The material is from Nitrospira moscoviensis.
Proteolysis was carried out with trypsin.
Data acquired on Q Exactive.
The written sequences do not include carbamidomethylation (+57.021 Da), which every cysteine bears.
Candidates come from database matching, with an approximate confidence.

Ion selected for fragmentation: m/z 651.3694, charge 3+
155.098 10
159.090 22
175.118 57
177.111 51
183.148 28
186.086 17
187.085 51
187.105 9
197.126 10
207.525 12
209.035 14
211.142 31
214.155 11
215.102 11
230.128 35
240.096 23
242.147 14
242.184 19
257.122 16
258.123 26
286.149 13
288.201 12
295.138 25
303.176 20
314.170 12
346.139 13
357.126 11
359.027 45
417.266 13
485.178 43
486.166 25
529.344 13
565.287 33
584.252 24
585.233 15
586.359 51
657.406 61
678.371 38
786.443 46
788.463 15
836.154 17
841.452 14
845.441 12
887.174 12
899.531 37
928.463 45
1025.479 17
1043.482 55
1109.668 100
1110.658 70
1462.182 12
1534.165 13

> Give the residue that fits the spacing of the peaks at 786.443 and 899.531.
The interval measures 113.088 and matches leucine or isoleucine (L/I), residue mass 113.084.

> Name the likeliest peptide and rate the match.
1) QGAMDVLKPLLEAGLIQR (confidence 0.99)

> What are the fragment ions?
175.118 (y1); 183.148 (int. PL-CO); 186.086 (b2); 187.105 (int. DV-CO); 211.142 (int. PL); 214.155 (int. IQ-CO); 215.102 (int. DV); 240.096 (b3-NH3); 242.147 (int. IQ); 242.184 (int. LK); 257.122 (b3); 286.149 (y2-NH3); 303.176 (y2); 314.170 (int. LEA); 346.139 (int. MDV); 485.178 (b5-H2O); 486.166 (b5-NH3); 529.344 (y4); 584.252 (b6-H2O); 585.233 (b6-NH3); 586.359 (y5); 657.406 (y6); 786.443 (y7); 899.531 (y8); 1109.668 (y10)

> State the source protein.
Fido domain-containing protein (NITMOv2_4368, A0A0K2GIP9), residues 305 to 322.

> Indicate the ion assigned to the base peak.
What appears at m/z 1109.668 is y10, namely the last 10 residues (PLLEAGLIQR), charge 1+.

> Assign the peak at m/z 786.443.
The peak at m/z 786.443 is the ion y7, which here means the last 7 residues (EAGLIQR), charge 1+.

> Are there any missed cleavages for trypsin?
It has none.